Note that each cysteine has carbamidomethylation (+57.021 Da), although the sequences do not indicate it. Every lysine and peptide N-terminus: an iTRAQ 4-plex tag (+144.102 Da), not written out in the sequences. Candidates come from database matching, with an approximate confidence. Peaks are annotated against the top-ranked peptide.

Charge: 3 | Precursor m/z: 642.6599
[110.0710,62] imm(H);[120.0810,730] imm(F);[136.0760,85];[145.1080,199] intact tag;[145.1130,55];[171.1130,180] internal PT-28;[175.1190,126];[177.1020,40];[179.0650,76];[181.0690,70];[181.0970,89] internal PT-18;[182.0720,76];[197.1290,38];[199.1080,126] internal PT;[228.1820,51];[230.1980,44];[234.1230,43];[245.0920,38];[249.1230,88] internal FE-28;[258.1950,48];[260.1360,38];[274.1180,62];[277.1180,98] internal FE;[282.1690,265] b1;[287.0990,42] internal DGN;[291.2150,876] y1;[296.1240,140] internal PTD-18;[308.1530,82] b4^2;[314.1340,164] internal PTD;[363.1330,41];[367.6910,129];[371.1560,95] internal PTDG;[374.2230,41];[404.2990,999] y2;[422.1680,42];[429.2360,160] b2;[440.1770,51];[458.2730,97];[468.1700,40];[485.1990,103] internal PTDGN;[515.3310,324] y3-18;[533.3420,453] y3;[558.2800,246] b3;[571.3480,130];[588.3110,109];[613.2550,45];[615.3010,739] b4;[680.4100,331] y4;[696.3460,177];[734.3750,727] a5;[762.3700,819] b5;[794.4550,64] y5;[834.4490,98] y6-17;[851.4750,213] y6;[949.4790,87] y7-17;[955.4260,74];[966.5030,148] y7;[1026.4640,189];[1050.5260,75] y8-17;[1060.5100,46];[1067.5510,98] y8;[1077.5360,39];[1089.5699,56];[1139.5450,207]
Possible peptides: {"HFEGFPTDGNFELK": 0.99}
Elemental formula: C84[13C]6H128N20[15N]2O25; Precursor error: +0.8 ppm; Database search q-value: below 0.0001; From protein: Prostaglandin reductase 1 (Ptgr1, Q91YR9); Residues: 12-25; Taxon: Mus musculus; Neutral mass: 1924.958 Da

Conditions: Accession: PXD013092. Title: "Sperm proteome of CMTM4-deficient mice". In terms of species, the sample is from Mus musculus. Sample details: material: sperm; itraq mix: Cmtm4 knockout and wild type. Enzyme used for proteolysis: trypsin. Instrument used: Q Exactive.